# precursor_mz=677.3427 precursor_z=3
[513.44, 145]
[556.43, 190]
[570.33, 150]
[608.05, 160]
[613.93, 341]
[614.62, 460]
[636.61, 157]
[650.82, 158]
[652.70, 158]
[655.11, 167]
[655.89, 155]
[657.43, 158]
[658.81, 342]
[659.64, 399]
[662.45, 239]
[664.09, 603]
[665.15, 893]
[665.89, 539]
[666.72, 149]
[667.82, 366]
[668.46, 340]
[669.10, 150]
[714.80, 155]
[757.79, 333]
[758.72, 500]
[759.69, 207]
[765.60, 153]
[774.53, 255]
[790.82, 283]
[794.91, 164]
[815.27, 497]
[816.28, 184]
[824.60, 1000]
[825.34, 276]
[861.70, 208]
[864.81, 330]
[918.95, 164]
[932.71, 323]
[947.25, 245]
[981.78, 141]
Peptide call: HGETINIFSVASGHLYER (confidence 90%)
Molecular formula: C90H136N26O28 | Theoretical neutral mass: 2029.0017 Da | Precursor mass error: +2.2 ppm | Matched intensity: 13% | Bond coverage: 7 of 17 | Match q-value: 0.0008 | Protein match: Glycosyltransferase in CAZY family GT24 (GT24A1, D8T892) | Residues: 1292-1309 | Species: Selaginella moellendorffii | Precursor neutral mass: 2029.006 Da | Residues the ladder does not order: E3-I7, F8-V10, H14-R18
Interpreted peaks:
| m/z | ion |
|---|---|
| 932.71 | y8 |
| 774.53 | y6 |
| 947.25 | y17++ |
| 861.70 | y7 |
| 918.95 | y16++ |
| 657.43 | b13++ |
| 765.60 | b7 |

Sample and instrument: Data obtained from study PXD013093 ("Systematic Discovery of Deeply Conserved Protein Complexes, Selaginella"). The sample was obtained from Selaginella moellendorffii. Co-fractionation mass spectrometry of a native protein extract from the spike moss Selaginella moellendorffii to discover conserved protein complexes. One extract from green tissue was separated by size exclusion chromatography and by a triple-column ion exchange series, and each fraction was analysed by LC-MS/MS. Conditions of this sample: run type: fraction series; material: green tissue; extract: native protein extract, size exclusion chromatography; fraction: SEC fraction 04. Digested with trypsin. For these measurements the instrument was Orbitrap Fusion Lumos. Fragment masses are of low resolution, good to about 0.5 m/z.